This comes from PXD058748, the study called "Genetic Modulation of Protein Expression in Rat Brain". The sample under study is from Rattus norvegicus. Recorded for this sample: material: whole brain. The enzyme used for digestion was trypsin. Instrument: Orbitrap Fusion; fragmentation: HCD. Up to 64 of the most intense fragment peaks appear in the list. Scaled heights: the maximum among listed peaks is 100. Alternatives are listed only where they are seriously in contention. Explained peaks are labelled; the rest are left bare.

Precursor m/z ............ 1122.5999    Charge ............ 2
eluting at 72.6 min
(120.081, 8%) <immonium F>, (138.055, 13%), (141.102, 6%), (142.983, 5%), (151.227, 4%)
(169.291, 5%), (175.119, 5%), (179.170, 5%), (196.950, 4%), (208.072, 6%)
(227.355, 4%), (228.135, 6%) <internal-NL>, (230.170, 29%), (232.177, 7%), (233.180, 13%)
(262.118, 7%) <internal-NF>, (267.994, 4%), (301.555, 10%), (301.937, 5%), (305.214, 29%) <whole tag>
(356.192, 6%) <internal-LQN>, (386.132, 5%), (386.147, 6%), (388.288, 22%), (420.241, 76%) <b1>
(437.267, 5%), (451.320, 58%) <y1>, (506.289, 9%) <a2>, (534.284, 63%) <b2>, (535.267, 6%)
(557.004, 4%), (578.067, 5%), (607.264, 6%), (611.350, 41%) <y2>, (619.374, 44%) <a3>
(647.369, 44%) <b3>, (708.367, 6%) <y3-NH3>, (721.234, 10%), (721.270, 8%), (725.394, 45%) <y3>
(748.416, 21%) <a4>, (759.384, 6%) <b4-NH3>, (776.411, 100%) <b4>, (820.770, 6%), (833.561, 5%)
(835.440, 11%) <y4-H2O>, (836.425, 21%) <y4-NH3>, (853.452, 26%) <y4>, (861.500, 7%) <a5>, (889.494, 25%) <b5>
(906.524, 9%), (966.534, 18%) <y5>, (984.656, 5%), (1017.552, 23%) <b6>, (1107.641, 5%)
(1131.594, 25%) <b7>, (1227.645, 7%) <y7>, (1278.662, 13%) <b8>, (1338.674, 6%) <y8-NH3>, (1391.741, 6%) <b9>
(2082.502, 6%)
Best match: [TMTpro]-DNLELQNFLQNC[Carbamidomethyl]K[TMTpro]
How sure: 0.99
Modifications: a TMTpro tag on the N-terminus, carbamidomethylation on C12 and a TMTpro tag on K13; Theoretical neutral mass: 2243.1865 Da; Precursor mass error: -0.6 ppm; Matched intensity: 76%; Cleavages seen: 12 of 12; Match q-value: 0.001; Residues the ladder does not order: none